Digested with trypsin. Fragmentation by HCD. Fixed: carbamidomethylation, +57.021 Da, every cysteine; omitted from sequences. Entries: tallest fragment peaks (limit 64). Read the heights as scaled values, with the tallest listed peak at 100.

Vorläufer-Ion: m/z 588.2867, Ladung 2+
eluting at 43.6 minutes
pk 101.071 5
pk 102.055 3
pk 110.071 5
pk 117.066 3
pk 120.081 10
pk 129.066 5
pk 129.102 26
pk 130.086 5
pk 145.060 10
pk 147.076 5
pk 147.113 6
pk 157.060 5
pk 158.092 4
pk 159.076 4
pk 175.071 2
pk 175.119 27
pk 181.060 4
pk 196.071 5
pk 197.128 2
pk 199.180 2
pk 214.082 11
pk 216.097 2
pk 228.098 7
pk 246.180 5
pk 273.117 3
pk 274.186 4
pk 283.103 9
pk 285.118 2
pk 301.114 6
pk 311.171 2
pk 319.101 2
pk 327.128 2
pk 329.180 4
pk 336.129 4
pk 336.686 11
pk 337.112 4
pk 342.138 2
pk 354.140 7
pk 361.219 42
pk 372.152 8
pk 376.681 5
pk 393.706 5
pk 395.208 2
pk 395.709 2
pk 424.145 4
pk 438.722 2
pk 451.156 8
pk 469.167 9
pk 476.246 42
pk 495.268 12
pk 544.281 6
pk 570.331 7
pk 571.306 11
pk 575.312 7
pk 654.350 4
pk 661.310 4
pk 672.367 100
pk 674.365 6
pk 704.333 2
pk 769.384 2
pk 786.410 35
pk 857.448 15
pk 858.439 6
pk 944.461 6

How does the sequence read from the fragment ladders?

Neutral precursor mass: 1174.559 Da, from m/z 588.2867 at charge 2+.

Reading the y ions from the C-terminus, with water plus a proton (19.018) as the start:
y1 175.119: +156.101 = R
y2 274.186: +99.067 = V
y3 361.219: +87.033 = S
y4 476.246: +115.027 = maybe D
y5 575.312: +99.066 = V
y6 672.367: +97.055 = P
y7 786.410: +114.043 = N
y8 857.448: +71.038 = A
Final y -> MH+: 318.12 = a gap of unknown composition

Putting the steps together: (318.12 Da)ANPV(115.027 Da)SVR. This is not a full sequence.

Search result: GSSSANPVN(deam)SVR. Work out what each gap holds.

The gap of 318.12 is GSSS, calculated 318.118.
The gap of 115.027 is N(deam), calculated 115.027.
Peptide mass: 1174.558 Da (calculated).

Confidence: 0.99
Matched peaks: 672.367 y6, 476.246 y4, 361.219 y3, 786.410 y7, 175.119 y1, 857.448 y8, 214.082 b3-H2O, 336.686 y6^2, 145.060 b2, 372.152 b5-H2O, 575.312 y5, 301.114 b4-H2O, 157.060 int(SS-H2O), 393.706 y7^2, 147.076 int(SS-CO), 159.076 int(SA), 654.350 y6-H2O, 158.092 y1-NH3, 274.186 y2, 117.066 a2, 273.117 int(SAN), 311.171 int(NPV), 175.071 int(SS), 197.128 int(PV), 769.384 y7-NH3